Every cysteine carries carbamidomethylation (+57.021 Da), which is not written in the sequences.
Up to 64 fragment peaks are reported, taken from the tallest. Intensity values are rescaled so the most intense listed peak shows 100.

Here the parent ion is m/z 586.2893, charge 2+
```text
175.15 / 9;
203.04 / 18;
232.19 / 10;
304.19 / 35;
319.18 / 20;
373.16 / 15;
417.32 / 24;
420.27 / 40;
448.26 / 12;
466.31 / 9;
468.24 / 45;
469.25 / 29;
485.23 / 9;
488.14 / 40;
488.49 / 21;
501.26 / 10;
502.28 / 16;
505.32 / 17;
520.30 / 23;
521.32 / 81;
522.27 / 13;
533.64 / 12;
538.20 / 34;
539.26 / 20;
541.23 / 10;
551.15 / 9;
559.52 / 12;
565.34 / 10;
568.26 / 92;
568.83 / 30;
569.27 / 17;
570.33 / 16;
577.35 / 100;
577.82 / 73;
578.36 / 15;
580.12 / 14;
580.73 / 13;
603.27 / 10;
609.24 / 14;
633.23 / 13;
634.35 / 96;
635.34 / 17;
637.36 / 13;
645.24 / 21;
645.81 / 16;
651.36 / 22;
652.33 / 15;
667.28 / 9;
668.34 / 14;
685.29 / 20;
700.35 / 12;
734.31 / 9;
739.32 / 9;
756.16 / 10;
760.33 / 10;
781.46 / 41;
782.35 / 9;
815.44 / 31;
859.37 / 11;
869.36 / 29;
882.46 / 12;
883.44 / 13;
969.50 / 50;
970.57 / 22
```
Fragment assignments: y2+ (232.19), y3+ (319.18), y4+ (420.27), y5+ (521.32), y6+ (634.35), y7+ (781.46), y8+ (882.46), y9+ (969.50), y9++ (485.23), b2+ (203.04), b5+ (538.20), b6+ (651.36), b4-H2O+ (373.16), b5-H2O+ (520.30), b6-H2O+ (633.23), b7-H2O+ (734.31), y1+ or a2+ (175.15), precursor-H2O++ (577.35), y5+ isotope (522.27), y6+ isotope (635.34), y7+ isotope (782.35), y9+ isotope (970.57)
Peptide matches:
  MASTFITTSGR [99%]
Modified residues: none; Elemental formula: C49H82N14O17S; Calculated monoisotopic mass: 1170.5703 Da; Precursor error: -5.3 ppm; Matched intensity: 44%; Bond coverage: 8 of 10; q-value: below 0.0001; Protein match: Ice-binding protein (AB1Y20_018320, A0AB34JQB1); Observed mass: 1170.564 Da; Residues the ladder does not order: M1-A2, G10-R11

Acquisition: Biological source: Prymnesium parvum. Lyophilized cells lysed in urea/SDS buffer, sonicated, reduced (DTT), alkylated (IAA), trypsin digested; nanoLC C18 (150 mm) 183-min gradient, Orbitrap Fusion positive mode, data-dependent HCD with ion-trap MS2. Sample conditions: strain: 12B1; material: lyophilized cell pellet; extract: tryptic peptides (urea/SDS lysate). Proteins were proteolysed with trypsin. Instrument used: Orbitrap Fusion. Fragmentation used: CID. Fragments were measured at unit resolution, so match them within 0.5 m/z.